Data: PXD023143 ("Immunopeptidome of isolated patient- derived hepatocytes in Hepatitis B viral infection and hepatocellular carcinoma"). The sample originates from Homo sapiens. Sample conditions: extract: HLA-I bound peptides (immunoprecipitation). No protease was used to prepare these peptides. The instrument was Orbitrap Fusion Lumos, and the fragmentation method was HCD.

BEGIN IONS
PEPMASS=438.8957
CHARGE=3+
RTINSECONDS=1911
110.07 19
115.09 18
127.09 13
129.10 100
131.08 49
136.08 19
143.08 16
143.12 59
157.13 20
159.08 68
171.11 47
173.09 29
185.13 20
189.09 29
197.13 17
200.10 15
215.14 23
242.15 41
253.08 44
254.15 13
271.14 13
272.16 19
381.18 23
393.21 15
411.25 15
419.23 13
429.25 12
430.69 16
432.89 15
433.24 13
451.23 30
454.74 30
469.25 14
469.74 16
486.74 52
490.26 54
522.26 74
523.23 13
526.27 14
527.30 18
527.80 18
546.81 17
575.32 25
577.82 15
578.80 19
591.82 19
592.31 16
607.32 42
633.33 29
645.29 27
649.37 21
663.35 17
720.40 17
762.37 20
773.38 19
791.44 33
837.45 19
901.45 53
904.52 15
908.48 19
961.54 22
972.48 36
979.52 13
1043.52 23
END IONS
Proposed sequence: TGLAAGAKTYKM[+15.9949]S (confident)
Molecular formula: C56H95N15O19S; Monoisotopic mass: 1313.6649 Da; Intensity explained: 55%; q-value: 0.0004; Protein: Carbamoyl-phosphate synthase [ammonia], mitochondrial (CPS1, P31327); Residues: 300-312; Order not shown by the fragments: G6-A7, T9-Y10, M12-S13
Marked peaks: a2+ (131.08); immonium Y (136.08); b2+ (159.08); y2-CH4SO+ (189.09); internal-AAG (200.10); internal-GLA (242.15); y2+ (253.08); b3-H2O+ (254.15); internal-AAGA (271.14); b3+ (272.16); y3+ (381.18); internal-KTY (393.21); y8-CH4SO++ (419.23); precursor-H2O+++ (432.89); y8++ (451.23); y9-CH4SO++ (454.74); y9++ (486.74); y10-CH4SO++ (490.26); y10++ (522.26); y11-CH4SO++ (546.81); y12-CH4SO++ (575.32); y11++ (578.80); y12++ (607.32); y5+ (645.29); y6+ (773.38); y8-CH4SO+ (837.45); y8+ (901.45); y9-CH4SO+ (908.48); y9+ (972.48); y10-CH4SO+ (979.52); y10+ (1043.52)